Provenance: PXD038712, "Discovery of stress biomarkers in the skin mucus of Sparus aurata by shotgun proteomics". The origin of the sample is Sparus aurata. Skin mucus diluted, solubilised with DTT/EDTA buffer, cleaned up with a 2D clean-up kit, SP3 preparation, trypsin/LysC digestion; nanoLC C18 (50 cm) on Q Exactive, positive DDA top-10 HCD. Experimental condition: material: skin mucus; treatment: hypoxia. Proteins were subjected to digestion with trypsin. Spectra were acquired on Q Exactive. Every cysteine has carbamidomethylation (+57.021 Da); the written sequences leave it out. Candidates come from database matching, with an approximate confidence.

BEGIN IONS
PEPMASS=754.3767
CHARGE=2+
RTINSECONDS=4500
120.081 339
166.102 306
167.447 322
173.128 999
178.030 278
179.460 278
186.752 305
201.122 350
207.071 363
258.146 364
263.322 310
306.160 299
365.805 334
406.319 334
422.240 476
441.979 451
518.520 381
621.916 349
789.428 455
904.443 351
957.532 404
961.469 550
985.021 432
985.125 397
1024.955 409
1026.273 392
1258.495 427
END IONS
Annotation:
789.428 y6
904.443 y7 +D
961.469 y8 +G
201.122 b2 +TV
173.128 a2
258.146 VTG internal
Proposed peptide: TVTGSTGDSLEVWR - 90%
PTMs: none
Formula: C64H102N18O24
Calculated mass: 1506.7314 Da
Cleavages seen: 4 of 13
Source protein: 5-oxoprolinase, ATP-hydrolysing (OPLAH, A0A671WEW8)
Residues: 157-170
Stretches of unproven order: T1-V2, T3-T6, S9-R14